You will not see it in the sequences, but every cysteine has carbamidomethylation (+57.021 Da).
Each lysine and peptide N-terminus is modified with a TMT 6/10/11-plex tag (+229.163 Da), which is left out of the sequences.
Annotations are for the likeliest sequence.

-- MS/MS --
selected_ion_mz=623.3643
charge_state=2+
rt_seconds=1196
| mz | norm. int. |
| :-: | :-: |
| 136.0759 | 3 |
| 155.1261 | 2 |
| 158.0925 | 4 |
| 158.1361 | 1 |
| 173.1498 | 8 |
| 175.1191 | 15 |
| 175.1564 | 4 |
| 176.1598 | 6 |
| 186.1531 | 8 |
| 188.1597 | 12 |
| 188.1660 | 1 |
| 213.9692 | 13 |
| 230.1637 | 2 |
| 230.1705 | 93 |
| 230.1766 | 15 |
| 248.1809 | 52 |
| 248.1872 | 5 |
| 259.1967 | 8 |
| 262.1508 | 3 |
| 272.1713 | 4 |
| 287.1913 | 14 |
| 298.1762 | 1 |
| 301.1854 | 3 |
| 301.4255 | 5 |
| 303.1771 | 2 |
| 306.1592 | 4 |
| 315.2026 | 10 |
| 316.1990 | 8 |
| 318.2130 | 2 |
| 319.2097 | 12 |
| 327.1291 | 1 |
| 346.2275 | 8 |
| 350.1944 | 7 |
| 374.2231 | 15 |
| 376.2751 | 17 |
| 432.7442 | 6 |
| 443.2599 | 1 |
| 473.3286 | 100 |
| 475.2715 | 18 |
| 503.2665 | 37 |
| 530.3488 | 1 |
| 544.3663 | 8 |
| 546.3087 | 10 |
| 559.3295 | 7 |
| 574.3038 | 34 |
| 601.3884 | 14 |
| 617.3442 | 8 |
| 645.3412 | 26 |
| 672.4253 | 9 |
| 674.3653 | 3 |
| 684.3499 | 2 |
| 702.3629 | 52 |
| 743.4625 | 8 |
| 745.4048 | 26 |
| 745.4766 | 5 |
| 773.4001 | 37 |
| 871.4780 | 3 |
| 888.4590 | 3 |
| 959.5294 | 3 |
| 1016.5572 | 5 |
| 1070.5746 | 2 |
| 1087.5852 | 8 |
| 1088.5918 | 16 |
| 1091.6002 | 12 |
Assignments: 376.2751 is y1, 473.3286 is y2, 544.3663 is y3, 601.3884 is y4, 672.4253 is y5, 743.4625 is y6, 959.5294 is y8, 287.1913 is b1, 374.2231 is b2, 503.2665 is b3, 574.3038 is b4, 645.3412 is b5, 702.3629 is b6, 773.4001 is b7, 684.3499 is b6-H2O, 259.1967 is a1, 346.2275 is a2, 475.2715 is a3, 546.3087 is a4, 617.3442 is a5, 674.3653 is a6, 745.4048 is a7, 230.1705 is tag ion
Best hit: GSEAAGAPK, firm
Modifications: only the fixed ones; Precursor error: +0.8 ppm; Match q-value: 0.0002; Taxon: Mus musculus; Measured neutral mass: 1244.714 Da

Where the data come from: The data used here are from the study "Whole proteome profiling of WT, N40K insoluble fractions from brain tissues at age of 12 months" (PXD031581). Sample: Mus musculus. The sample: run type: fraction series; material: hippocampus; time: 12 months of age; extract: RIPA-insoluble fraction (8 M urea, 2% SDS); tmt mix: wild type and N40K transgenic; fraction: 33. Protein cleavage by trypsin. The fragmentation method was HCD, and the measurements were made on Q Exactive HF.